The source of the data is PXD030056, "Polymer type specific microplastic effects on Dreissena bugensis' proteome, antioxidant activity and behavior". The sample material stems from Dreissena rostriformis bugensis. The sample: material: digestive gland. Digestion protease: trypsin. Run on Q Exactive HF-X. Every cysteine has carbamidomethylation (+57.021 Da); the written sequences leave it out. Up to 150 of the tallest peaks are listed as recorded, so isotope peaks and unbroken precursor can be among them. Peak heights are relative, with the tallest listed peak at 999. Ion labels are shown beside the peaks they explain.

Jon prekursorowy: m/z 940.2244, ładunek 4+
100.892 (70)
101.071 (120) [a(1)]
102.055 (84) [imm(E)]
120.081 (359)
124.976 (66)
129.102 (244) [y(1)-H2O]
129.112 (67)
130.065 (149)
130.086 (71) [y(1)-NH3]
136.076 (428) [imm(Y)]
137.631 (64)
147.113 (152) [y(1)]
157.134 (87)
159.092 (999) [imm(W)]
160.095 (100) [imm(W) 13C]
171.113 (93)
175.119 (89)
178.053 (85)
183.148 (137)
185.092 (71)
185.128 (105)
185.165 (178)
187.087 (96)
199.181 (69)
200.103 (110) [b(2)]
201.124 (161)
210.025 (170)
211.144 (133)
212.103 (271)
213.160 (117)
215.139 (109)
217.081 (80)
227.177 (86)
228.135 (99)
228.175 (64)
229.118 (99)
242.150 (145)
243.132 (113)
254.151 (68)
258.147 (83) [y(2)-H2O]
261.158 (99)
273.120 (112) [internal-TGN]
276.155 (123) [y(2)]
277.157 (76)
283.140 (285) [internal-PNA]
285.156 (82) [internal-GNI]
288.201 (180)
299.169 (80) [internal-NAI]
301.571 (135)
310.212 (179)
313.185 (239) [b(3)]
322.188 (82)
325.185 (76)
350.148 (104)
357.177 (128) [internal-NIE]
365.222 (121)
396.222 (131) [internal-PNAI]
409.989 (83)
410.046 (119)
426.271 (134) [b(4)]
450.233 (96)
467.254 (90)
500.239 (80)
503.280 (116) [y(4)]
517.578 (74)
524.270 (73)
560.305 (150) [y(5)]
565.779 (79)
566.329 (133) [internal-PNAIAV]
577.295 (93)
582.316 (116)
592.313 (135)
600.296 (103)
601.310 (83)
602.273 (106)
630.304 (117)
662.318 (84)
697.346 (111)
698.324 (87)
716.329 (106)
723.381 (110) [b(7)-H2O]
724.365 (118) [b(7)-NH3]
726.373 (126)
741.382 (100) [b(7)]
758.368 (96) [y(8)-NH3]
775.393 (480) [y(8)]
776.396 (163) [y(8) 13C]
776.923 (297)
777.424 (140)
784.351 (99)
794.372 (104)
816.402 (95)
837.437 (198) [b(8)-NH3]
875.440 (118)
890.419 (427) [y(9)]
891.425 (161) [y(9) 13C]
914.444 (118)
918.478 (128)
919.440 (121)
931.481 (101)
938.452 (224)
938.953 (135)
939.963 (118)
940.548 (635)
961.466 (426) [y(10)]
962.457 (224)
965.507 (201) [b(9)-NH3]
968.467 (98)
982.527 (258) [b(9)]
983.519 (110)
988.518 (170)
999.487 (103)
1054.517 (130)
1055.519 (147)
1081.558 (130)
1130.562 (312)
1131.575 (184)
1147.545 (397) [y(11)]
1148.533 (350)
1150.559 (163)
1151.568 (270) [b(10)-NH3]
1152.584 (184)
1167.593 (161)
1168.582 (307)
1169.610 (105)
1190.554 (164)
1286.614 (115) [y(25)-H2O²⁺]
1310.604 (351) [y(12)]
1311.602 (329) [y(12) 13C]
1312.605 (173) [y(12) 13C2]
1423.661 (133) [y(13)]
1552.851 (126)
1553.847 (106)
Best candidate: QAIINSNLQWPNAIAVDTTGNIIYWADGGTGNIEK
P(correct): 90%
Other candidates: none
PTMs: none; Chemical formula: C167H257N45O54; Observed mass: 3756.868 Da; Stretches of unproven order: Q1-A2, N5-N7, L8-Q9, W10-I22, G28-T30, N32-I33